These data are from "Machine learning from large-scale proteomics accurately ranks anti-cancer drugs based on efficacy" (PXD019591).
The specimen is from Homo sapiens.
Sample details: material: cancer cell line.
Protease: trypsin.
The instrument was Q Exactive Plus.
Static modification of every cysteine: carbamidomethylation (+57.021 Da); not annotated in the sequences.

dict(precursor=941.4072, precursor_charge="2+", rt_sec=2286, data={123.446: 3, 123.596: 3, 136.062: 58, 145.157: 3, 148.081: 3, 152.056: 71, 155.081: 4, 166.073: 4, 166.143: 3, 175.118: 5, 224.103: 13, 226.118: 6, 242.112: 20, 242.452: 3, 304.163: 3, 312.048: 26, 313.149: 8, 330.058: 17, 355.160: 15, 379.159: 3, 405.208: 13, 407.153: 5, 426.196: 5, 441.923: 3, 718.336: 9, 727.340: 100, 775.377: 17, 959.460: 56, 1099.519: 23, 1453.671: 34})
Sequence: ASTAPGAEAS[Phospho]PSPCITER (very likely)
Modified residues: phosphorylation on S10 | Molecular formula: C73H121N22O32PS | Mass error: +1.2 ppm | Matched intensity: 58% | Protein match: ADP-ribosylation factor-like protein 6-interacting protein 4 (ARL6IP4, Q66PJ3) | Taxon: Homo sapiens | Order not fixed by the main ion series: A1-S10, P11-S12, P13-I15
Annotation: 727.340 = y14-H3PO4²⁺, 959.460 = y8, 1453.671 = y14-H3PO4, 1099.519 = y10-H3PO4, 242.112 = b3-H2O, 775.377 = y6, 355.160 = int(PGAE), 405.208 = y3, 313.149 = b4-H2O, 226.118 = int(APG), 175.118 = y1, 426.196 = int(PGAEA), 155.081 = int(PG), 304.163 = y2